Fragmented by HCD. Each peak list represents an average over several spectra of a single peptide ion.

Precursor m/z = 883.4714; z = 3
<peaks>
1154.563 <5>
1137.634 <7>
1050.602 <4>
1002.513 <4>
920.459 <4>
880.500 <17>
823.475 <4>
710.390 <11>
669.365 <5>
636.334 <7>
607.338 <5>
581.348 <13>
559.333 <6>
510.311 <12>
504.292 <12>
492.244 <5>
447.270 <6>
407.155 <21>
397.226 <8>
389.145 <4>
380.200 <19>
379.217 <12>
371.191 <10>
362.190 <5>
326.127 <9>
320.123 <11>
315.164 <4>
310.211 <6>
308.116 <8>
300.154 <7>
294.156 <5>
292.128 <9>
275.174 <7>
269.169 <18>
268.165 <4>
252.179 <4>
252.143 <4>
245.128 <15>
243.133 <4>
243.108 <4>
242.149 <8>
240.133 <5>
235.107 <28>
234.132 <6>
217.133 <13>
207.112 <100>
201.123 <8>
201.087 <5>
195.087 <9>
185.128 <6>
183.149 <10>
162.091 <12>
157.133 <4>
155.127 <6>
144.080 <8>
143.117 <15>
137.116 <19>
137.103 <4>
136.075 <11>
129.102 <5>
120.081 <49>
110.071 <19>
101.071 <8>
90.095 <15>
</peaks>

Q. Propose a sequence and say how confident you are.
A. SFGDIPLVHGMPFISGIGIEALQNK[+8.0142]
Probability: 0.99

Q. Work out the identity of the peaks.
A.
155.127: y_1 +K[+8.0142]
269.169: y_2 +N
397.226: y_3 +Q
510.311: y_4 +L
581.348: y_5 +A
710.390: y_6 +E
823.475: y_7 +I
880.500: y_8 +G
1050.602: y_10 +GI
1137.634: y_11 +S
235.107: b_2 +SF
292.128: b_3 +G
407.155: b_4 +D
1154.563: b_11
137.116: y_1-H2O
252.143: y_2-NH3
379.217: y_3-H2O
380.200: y_3-NH3
389.145: b_4-H2O
207.112: a_2
157.133: internal AL-CO
185.128: internal AL
195.087: internal HG
201.087: internal EA
201.123: internal IS
217.133: internal PF-CO
242.149: internal LQ
243.108: internal QN
243.133: internal IE
245.128: internal PF
294.156: internal VHG
300.154: internal GIE
310.211: internal PLV
315.164: internal SGIG
320.123: internal FGD
326.127: internal HGM
371.191: internal GIEA
447.270: internal PLVH
504.292: internal PLVHG
101.071: Q immonium
110.071: H immonium
120.081: F immonium

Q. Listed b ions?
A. b2, b3, b4 and b11.

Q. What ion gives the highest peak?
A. m/z 207.112: a_2, the first 2 residues (SF), charge 1+, minus CO.

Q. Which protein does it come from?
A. PTS system galactitol-specific EIIB component (gatB, P37188), residues 63 to 87.

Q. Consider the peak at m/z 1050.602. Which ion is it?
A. m/z 1050.602 corresponds to y_10, i.e. the last 10 residues (GIGIEALQNK), charge 1+.